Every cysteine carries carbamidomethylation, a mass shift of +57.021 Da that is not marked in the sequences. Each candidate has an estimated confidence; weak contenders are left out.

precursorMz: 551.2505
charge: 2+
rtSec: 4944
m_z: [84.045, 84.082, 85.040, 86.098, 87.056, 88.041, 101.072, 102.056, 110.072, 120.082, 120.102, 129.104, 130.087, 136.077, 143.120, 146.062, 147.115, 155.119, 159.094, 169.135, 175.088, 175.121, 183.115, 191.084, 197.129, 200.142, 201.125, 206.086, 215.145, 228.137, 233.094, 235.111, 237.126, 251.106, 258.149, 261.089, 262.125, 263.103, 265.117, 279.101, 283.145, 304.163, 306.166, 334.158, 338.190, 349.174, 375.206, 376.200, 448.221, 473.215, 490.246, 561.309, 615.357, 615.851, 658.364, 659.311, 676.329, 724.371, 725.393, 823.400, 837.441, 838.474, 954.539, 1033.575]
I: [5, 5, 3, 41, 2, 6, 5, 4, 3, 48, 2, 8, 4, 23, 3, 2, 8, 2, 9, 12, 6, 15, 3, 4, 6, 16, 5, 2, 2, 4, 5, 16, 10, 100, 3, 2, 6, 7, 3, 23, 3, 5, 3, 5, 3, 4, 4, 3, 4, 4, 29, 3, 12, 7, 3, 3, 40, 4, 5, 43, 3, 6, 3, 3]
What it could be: {"DYFWWER": 0.98}
Mods: none
Calculated mass: 1100.4716 Da
Error: +13.5 ppm
Share of listed intensity explained: 57%
Specificity: one end was not made by the enzyme
Ions assigned:
m/z 84.05: immonium E-H2O
m/z 88.04: a1
m/z 102.06: immonium E
m/z 120.08: immonium F
m/z 136.08: immonium Y
m/z 159.09: immonium W
m/z 175.12: y1
m/z 251.11: a2
m/z 261.09: b2-H2O
m/z 279.10: b2
m/z 304.16: y2
m/z 306.17: int FW-CO
m/z 334.16: int FW
m/z 473.22: y3-NH3
m/z 490.25: y3
m/z 676.33: y4
m/z 823.40: y5

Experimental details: Derived from Homo sapiens. Experimental condition: strain: HK-2; material: cells. Protein digestion was performed with trypsin. Precursors were fragmented using HCD; instrument: Q Exactive.